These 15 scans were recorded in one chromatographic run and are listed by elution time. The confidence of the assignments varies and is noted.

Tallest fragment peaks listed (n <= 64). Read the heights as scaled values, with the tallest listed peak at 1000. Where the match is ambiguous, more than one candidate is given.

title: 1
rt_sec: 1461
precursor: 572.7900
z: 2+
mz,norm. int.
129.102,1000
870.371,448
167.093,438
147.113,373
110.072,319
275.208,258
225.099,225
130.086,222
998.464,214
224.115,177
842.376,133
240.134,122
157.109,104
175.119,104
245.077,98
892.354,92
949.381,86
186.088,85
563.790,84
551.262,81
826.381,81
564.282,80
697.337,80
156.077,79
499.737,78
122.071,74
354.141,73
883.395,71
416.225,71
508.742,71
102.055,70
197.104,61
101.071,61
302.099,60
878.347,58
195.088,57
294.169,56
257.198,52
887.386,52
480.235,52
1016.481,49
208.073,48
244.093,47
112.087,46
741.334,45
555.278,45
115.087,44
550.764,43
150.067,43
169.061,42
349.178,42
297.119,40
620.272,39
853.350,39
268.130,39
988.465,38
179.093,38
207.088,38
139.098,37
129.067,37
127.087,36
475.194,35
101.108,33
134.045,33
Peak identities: 101.108 K immonium, 102.055 E immonium, 110.072 H immonium, 112.087 R-NH3 immonium, 129.102 y1-H2O, 130.086 y1-NH3, 147.113 y1, 257.198 y2-H2O, 275.208 y2, 294.169 b2, 480.235 b3, 499.737 b8++, 563.790 p-H2O++, 564.282 p-NH3++, 741.334 b6, 842.376 a7, 853.350 b7-NH3, 870.371 b7, 988.465 y8, 998.464 b8
Peptide candidates:
- RHE[+57.0215]SSSEKK [uncertain, 50%]
- RH[+57.0215]ESSSEKK [outside chance, 15%]
- [+57.0215]-RHESSSEKK [outside chance, 5%]
The site of the modification is ambiguous.

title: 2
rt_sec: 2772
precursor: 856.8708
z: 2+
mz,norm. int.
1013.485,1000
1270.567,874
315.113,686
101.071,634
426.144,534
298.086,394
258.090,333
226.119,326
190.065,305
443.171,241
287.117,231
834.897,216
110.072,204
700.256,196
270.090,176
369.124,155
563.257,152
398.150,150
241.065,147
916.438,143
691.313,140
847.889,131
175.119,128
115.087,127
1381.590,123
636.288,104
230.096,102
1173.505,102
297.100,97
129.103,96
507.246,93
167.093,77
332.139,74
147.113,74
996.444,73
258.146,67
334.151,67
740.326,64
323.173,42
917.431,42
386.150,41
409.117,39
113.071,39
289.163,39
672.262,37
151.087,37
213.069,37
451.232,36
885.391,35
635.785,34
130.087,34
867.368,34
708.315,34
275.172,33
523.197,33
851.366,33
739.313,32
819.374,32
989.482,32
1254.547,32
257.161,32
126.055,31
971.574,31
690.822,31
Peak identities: 101.071 Q immonium, 129.103 y1-H2O, 130.087 y1-NH3, 147.113 y1, 190.065 a1, 226.119 int(PQ), 230.096 int(PC[+57.0215]-CO), 257.161 y2-H2O, 258.090 int(PC[+57.0215]), 258.146 y2-NH3, 275.172 y2, 287.117 a2, 297.100 b2-H2O, 315.113 b2, 323.173 int(PQP), 386.150 int(QPC[+57.0215]), 426.144 b3-NH3, 443.171 b3, 451.232 int(PPQQ), 507.246 y8++, 523.197 b4-NH3, 563.257 y4, 635.785 y10++, 672.262 a5, 691.313 y5, 700.256 b5, 708.315 int(PC[+57.0215]PPQQ), 819.374 y6, 916.438 y7, 996.444 y8-NH3, 1013.485 y8, 1173.505 y9, 1270.567 y10, 1381.590 y11-NH3
Peptide candidates:
- [+57.0215]-C[+57.0215]PQPC[+57.0215]PPQQC[+57.0215]QQK [uncertain, 50%]

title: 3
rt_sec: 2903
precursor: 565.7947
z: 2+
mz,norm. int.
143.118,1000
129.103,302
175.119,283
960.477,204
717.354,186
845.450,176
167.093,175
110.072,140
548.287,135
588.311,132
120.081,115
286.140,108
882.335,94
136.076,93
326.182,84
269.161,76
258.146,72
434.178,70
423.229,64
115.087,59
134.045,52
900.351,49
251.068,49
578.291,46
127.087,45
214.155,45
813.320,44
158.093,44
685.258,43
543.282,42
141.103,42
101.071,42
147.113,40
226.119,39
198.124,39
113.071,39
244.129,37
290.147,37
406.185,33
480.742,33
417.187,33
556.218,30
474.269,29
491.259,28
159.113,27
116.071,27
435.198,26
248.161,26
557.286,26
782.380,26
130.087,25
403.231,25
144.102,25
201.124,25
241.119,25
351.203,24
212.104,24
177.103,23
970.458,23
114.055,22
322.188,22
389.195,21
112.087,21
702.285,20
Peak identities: 112.087 R-NH3 immonium, 143.118 a1, 158.093 y1-NH3, 175.119 y1, 244.129 int(DK), 258.146 a2, 286.140 b2, 290.147 y2, 403.231 y3, 423.229 y7++, 474.269 y4, 480.742 y8++, 543.282 b4, 557.286 p-NH3++, 588.311 y5, 717.354 y6, 845.450 y7, 960.477 y8
Peptide candidates:
- [+57.0215]-LDKENAIDR [uncertain, 45%]
- [+57.0215]-LDKENALDR [uncertain, 45%]
The I/L forms fit the peaks equally well.

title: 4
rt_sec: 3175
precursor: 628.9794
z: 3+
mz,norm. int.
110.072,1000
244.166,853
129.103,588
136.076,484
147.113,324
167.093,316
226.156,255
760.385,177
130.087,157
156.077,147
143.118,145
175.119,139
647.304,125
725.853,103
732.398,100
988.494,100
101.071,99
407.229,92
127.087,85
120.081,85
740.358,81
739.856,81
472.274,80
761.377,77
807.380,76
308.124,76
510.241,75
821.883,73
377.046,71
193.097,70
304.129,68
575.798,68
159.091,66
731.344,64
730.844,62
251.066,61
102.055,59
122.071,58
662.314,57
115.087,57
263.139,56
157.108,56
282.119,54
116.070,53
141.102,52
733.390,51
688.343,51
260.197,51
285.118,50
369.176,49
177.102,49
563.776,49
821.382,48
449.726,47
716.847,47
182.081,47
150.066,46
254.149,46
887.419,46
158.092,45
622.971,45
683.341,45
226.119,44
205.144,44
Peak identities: 101.071 Q immonium, 102.055 E immonium, 110.072 H immonium, 129.103 y1-H2O, 130.087 y1-NH3, 136.076 Y immonium, 147.113 y1, 226.156 y2-H2O, 244.166 y2, 282.119 int(GSH), 407.229 y3, 510.241 b4, 563.776 b9++, 622.971 p-H2O+++, 647.304 b5, 662.314 b12-H2O++, 688.343 y6, 730.844 b13-H2O++, 731.344 b13-NH3++, 739.856 b13++, 740.358 b13++ isotope, 760.385 b6, 821.382 b14++, 821.883 b14++ isotope, 988.494 y9
Peptide candidates:
- RHSEHIHTQAGSHYPK [secure, 99%]
Calculated mass: 1883.9139 Da | Backbone bonds with an ion: 9 of 15 | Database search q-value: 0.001 | Protein: Filaggrin-2 (FLG2, Q5D862) | Order not shown by the fragments: R1-E4, T8-Q9, G11-H13

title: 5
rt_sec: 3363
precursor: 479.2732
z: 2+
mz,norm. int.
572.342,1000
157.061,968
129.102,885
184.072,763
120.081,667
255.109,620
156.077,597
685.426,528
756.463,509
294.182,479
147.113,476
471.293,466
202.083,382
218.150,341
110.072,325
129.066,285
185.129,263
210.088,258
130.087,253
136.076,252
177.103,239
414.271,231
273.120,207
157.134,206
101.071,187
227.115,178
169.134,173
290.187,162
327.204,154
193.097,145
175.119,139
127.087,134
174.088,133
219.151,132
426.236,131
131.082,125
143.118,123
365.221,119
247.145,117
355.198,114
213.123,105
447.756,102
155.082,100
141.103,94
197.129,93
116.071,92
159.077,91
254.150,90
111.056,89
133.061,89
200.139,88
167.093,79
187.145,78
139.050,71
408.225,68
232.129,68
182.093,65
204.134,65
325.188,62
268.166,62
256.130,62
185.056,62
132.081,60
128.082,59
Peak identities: 129.102 y1-H2O, 130.087 y1-NH3, 147.113 y1, 174.088 a2, 184.072 b2-H2O, 200.139 y2-H2O, 202.083 b2, 218.150 y2, 254.150 int(GPV), 255.109 b3-H2O, 256.130 int(TGP), 268.166 int(PVA), 273.120 b3, 325.188 int(GPVA), 355.198 int(TGPV), 414.271 y4, 471.293 y5, 572.342 y6, 685.426 y7, 756.463 y8
Peptide candidates:
- [+57.0215]-GSAITGPVAK [favoured, 70%]

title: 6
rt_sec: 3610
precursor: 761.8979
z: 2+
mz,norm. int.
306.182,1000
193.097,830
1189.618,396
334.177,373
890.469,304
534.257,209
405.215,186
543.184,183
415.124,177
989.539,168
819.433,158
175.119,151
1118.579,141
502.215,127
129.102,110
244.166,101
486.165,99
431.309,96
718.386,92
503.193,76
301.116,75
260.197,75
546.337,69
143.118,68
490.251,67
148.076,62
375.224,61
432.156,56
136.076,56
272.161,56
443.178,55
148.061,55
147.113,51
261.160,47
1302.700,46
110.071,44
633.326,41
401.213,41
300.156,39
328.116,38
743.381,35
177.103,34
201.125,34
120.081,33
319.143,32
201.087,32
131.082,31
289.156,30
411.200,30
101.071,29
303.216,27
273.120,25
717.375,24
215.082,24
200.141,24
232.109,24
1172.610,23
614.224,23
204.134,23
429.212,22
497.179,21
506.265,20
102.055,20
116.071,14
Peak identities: 102.055 E immonium, 136.076 Y immonium, 175.119 y1, 193.097 a1, 201.087 int(AE), 272.161 int(VAT), 300.156 int(AEV), 303.216 y2, 306.182 a2, 334.177 b2, 401.213 y7-H2O++, 405.215 b3, 431.309 y3, 506.265 a4, 534.257 b4, 546.337 y4, 633.326 b5, 718.386 y6, 819.433 y7, 890.469 y8, 989.539 y9, 1118.579 y10, 1189.618 y11, 1302.700 y12
Peptide candidates:
- [+57.0215]-YLAEVATGDDKKR [probable, 85%]
Calculated mass: 1521.7787 Da | Backbone bonds with an ion: 11 of 12 | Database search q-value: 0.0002 | Protein: 14-3-3 protein sigma (SFN, P31947) | Order not shown by the fragments: G8-D9

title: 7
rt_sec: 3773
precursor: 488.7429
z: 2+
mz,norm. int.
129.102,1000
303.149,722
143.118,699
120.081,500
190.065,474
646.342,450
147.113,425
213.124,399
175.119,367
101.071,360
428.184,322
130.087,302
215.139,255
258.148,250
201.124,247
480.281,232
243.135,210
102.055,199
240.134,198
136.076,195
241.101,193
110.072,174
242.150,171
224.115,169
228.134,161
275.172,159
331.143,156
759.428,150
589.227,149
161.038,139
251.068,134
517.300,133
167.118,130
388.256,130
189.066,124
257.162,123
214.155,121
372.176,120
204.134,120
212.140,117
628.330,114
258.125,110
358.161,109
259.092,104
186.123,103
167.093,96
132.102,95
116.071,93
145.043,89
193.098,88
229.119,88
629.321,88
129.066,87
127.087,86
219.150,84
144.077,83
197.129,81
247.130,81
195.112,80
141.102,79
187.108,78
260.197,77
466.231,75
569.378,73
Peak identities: 101.071 Q immonium, 102.055 E immonium, 129.102 y1-H2O, 130.087 y1-NH3, 147.113 y1, 190.065 a1, 257.162 y2-H2O, 258.148 y2-NH3, 275.172 y2, 303.149 a2, 331.143 b2, 372.176 int(LEE), 388.256 y3, 517.300 y4, 589.227 b4, 628.330 y5-H2O, 629.321 y5-NH3, 646.342 y5, 759.428 y6
Peptide candidates:
- [+57.0215]-C[+57.0215]LEELQK [favoured, 75%]

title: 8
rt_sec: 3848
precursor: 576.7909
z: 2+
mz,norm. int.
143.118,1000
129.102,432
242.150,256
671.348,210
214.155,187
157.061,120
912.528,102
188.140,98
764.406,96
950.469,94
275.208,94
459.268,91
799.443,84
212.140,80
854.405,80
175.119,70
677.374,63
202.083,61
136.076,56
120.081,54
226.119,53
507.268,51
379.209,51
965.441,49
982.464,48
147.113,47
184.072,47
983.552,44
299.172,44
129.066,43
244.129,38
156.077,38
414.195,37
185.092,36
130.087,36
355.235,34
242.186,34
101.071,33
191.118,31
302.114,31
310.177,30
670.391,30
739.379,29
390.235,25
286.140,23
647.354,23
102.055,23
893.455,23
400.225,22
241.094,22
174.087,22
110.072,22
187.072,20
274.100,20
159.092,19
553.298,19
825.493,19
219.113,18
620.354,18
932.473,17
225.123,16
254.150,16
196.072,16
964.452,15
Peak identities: 101.071 Q immonium, 129.102 y1-H2O, 130.087 y1-NH3, 136.076 Y immonium, 143.118 a1, 147.113 y1, 159.092 W immonium, 275.208 y2, 299.172 b2, 390.235 y3, 414.195 b3, 553.298 y4, 739.379 y5, 854.405 y6, 964.452 y7-H2O, 965.441 y7-NH3, 982.464 y7
Peptide candidates:
- [+57.0215]-IQDWYDKK [favoured, 75%]

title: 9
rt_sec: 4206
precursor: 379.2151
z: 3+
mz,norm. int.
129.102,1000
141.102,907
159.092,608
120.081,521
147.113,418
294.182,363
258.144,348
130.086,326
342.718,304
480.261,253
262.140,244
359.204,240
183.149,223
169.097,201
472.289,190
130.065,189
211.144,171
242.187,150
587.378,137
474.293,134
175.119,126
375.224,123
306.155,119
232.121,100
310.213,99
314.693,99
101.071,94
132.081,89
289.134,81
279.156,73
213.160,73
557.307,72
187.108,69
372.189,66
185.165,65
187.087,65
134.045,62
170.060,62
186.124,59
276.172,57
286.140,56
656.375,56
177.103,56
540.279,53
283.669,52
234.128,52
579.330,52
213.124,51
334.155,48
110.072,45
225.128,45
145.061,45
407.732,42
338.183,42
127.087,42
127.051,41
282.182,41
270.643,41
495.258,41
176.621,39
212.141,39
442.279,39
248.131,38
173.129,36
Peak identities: 120.081 F immonium, 129.102 y1-H2O, 130.086 y1-NH3, 147.113 y1, 159.092 W immonium, 186.124 b1, 232.121 y3-NH3++, 270.643 b5-NH3++, 276.172 y2-H2O, 279.156 b5++, 286.140 int(ADV), 294.182 y2, 372.189 int(KGAD), 442.279 b4, 480.261 y3, 540.279 b5-NH3, 557.307 b5, 579.330 y4, 656.375 b6
Peptide candidates:
- [+57.0215]-KKGADVWFK [favoured, 70%]

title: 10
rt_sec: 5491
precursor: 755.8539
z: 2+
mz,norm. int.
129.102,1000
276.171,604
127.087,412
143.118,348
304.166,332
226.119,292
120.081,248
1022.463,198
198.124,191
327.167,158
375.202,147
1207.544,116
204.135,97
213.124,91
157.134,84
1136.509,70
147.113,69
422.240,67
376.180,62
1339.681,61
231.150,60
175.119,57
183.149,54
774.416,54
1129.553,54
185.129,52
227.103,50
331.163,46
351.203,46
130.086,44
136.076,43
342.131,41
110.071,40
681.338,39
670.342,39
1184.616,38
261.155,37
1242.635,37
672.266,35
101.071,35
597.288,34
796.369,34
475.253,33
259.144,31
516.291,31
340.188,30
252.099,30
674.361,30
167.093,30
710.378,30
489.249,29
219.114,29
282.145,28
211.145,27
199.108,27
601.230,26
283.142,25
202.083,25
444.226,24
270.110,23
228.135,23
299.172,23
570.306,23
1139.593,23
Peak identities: 120.081 F immonium, 129.102 a1, 130.086 y1-NH3, 147.113 y1, 199.108 int(PE-CO), 204.135 y2, 219.114 int(FA), 227.103 int(PE), 276.171 a2, 283.142 int(ANP), 304.166 b2, 342.131 int(PED), 351.203 y3, 375.202 b3, 422.240 y4, 489.249 b4, 601.230 int(PEDC[+57.0215]V), 672.266 int(PEDC[+57.0215]VA), 681.338 y6, 796.369 y7, 1022.463 y9, 1136.509 y10, 1207.544 y11
Peptide candidates:
- [+57.0215]-VFANPEDC[+57.0215]VAFGK [favoured, 75%]

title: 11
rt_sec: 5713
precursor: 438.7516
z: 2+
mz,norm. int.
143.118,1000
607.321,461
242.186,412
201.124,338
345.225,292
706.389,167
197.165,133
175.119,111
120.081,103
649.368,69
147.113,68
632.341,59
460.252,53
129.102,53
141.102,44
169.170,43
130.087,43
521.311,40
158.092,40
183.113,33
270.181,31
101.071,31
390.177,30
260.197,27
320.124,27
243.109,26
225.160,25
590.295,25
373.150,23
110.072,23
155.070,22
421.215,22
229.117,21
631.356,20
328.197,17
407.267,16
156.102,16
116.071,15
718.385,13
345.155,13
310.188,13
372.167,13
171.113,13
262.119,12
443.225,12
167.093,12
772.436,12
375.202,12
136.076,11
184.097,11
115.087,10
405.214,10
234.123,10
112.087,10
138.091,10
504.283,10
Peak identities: 112.087 R-NH3 immonium, 120.081 F immonium, 143.118 a1, 158.092 y1-NH3, 171.113 b1, 175.119 y1, 242.186 a2, 270.181 b2, 320.124 int(FDG), 328.197 y3-NH3, 345.225 y3, 443.225 y4-NH3, 460.252 y4, 590.295 y5-NH3, 607.321 y5, 706.389 y6
Peptide candidates:
- [+57.0215]-LVFDGLR [probable, 90%]
Calculated mass: 875.4865 Da | Backbone bonds with an ion: 5 of 6 | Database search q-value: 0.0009 | Protein: Desmoplakin (DSP, P15924) | Order not shown by the fragments: G5-L6

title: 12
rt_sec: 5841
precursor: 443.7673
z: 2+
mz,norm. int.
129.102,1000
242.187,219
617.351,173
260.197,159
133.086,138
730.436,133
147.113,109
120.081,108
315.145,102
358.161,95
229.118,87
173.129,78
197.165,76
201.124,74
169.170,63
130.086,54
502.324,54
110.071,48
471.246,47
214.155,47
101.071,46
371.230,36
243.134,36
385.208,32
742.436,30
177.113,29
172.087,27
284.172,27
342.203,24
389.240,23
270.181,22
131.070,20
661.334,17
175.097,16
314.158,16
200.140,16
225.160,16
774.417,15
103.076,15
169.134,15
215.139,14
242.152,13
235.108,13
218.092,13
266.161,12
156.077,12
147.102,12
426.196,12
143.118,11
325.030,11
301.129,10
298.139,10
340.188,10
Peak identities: 129.102 a1, 130.086 y1-NH3, 147.113 y1, 201.124 int(LD-CO), 215.139 int(LE-CO), 229.118 int(LD), 242.187 a2, 243.134 int(LE), 260.197 y2, 270.181 b2, 342.203 int(LDL), 358.161 int(DLE), 371.230 y3-H2O, 385.208 b3, 389.240 y3, 471.246 int(LDLE), 502.324 y4, 617.351 y5, 730.436 y6
Peptide candidates:
- [+57.0215]-VLDLELK [probable, 90%]
Calculated mass: 885.5171 Da | Backbone bonds with an ion: 6 of 6 | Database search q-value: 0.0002 | Protein: Annexin A1 (ANXA1, P04083) | Order not shown by the fragments: none

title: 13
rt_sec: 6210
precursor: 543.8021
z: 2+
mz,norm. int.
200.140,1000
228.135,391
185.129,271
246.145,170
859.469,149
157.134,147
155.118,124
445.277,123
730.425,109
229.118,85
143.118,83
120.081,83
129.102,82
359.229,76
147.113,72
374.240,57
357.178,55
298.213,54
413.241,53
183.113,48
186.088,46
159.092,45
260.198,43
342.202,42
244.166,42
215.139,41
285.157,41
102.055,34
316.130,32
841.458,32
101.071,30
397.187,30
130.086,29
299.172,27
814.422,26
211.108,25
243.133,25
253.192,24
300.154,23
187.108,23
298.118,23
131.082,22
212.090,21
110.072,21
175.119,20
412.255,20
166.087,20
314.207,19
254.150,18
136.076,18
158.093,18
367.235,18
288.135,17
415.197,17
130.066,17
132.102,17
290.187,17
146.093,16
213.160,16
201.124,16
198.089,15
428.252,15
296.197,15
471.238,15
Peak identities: 102.055 E immonium, 129.102 y1-H2O, 130.086 y1-NH3, 147.113 y1, 158.093 int(AN-CO), 159.092 W immonium, 186.088 int(AN), 200.140 a2, 215.139 int(LE-CO), 228.135 b2, 243.133 int(LE), 260.198 y2, 285.157 int(VAN), 288.135 int(EW-CO), 298.118 int(EW-H2O), 299.172 int(ANI), 316.130 int(EW), 357.178 b3, 374.240 y3, 397.187 int(EWV-H2O), 415.197 int(EWV), 428.252 y4-NH3, 445.277 y4, 471.238 int(WVAN), 730.425 y6, 841.458 y7-H2O, 859.469 y7
Peptide candidates:
- [+57.0215]-GLEWVANIK [favoured, 65%]

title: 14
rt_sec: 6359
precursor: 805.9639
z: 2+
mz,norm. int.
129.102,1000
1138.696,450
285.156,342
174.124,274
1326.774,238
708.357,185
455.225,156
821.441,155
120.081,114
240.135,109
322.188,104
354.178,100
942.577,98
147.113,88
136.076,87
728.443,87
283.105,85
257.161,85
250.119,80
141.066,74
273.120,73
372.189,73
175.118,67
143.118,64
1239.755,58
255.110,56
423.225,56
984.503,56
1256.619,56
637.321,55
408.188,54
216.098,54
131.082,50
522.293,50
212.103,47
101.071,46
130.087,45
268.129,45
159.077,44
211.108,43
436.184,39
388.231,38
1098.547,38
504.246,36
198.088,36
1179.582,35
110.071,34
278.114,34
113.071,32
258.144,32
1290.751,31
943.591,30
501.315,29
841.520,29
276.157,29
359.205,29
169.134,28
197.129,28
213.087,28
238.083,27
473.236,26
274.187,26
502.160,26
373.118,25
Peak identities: 101.071 Q immonium, 129.102 a1, 169.134 int(PV-CO), 175.118 y1, 197.129 int(PV), 198.088 int(QS-H2O), 216.098 int(QS), 257.161 a2, 268.129 b2-NH3, 274.187 y2, 285.156 b2, 354.178 b3-H2O, 372.189 b3, 388.231 y3, 455.225 b4-H2O, 473.236 b4, 501.315 y4, 728.443 y6, 841.520 y7, 942.577 y8, 1138.696 y10, 1326.774 y12
Peptide candidates:
- [+57.0215]-VQSTPVTIQVINVR [favoured, 70%]

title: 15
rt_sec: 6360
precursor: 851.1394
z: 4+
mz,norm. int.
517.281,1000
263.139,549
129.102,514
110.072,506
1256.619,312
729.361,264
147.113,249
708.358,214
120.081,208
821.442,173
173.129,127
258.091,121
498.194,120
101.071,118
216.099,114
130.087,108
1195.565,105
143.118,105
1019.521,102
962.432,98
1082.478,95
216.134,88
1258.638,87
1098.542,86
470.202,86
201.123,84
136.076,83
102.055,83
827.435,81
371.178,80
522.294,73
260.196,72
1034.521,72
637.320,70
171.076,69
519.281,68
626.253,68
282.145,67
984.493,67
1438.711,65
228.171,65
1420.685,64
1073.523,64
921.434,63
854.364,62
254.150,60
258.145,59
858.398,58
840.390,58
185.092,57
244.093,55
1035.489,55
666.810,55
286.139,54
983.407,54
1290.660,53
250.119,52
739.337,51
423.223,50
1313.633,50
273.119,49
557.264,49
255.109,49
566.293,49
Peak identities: 101.071 Q immonium, 102.055 E immonium, 110.072 H immonium, 120.081 F immonium, 129.102 y1-H2O, 130.087 y1-NH3, 147.113 y1, 216.099 int(SQ), 216.134 int(SK), 244.093 int(NE), 258.091 int(PC[+57.0215]), 258.145 int(KE), 260.196 y2, 371.178 int(PC[+57.0215]L), 470.202 a5, 498.194 b5, 517.281 y4, 626.253 b6, 666.810 b12++, 729.361 y6, 739.337 b7, 840.390 y7-H2O, 854.364 b8, 858.398 y7, 983.407 b9, 1073.523 y9, 1082.478 b10, 1195.565 b11
Peptide candidates:
- SDSAHQIDEVLHFN[+0.9840]EFSQNESKEPDPC[+57.0215]LK [uncertain, 45%]
- SDSAHQIDEVLHFNEFSQN[+0.9840]ESKEPDPC[+57.0215]LK [outside chance, 25%]
- SDSAHQIDEVLHFNEFSQ[+0.9840]NESKEPDPC[+57.0215]LK [outside chance, 20%]
- SDSAHQIDEVLHFNEFSQNESKEPDPC[+57.0215]LK with an M+1 precursor [outside chance, 10%]
Protein: Serpin B12 (SERPINB12, Q96P63)

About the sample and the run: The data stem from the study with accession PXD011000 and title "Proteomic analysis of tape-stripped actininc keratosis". Sample source (organism): Homo sapiens. Sample conditions: material: skin stratum corneum (tape strip); clinical group: actinic keratosis lesion. Proteins were proteolysed with trypsin. Mass spectrometer Q Exactive, fragmentation HCD.